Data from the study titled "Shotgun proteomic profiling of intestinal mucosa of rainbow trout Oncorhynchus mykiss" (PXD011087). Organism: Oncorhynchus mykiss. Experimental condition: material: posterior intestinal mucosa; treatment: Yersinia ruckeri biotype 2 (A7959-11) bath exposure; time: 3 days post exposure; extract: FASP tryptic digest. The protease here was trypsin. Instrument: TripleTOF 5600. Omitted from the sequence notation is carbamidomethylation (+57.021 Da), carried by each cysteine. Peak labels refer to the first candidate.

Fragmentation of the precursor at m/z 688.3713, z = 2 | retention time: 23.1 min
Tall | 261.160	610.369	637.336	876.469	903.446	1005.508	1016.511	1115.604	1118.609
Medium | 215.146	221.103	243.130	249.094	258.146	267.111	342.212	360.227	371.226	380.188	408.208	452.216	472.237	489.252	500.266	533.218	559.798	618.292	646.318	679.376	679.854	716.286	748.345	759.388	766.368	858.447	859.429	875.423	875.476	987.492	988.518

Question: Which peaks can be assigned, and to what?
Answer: y2 261.160, y3 360.227, y5 610.369, y7 876.469, y8 1005.508, y9 1118.609, y9^2+ 559.798, b3 258.146, b4 371.226, b5 500.266, b6 637.336, b7 766.368, b8 903.446, b8^2+ 452.216, b9 1016.511, b10 1115.604, y3-H2O 342.212, y7-H2O 858.447, y7-NH3 859.429, y8-H2O 987.492, a9 988.518, precursor-H2O^2+ 679.376, precursor-NH3^2+ 679.854, EH internal 267.111

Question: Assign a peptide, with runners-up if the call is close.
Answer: TGVIEHEHIVNK, probability 99%

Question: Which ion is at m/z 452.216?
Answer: m/z: 452.216 | Ion: b8^2+ | Description: the first 8 residues (TGVIEHEH), charge 2+

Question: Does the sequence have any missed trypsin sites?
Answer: Zero.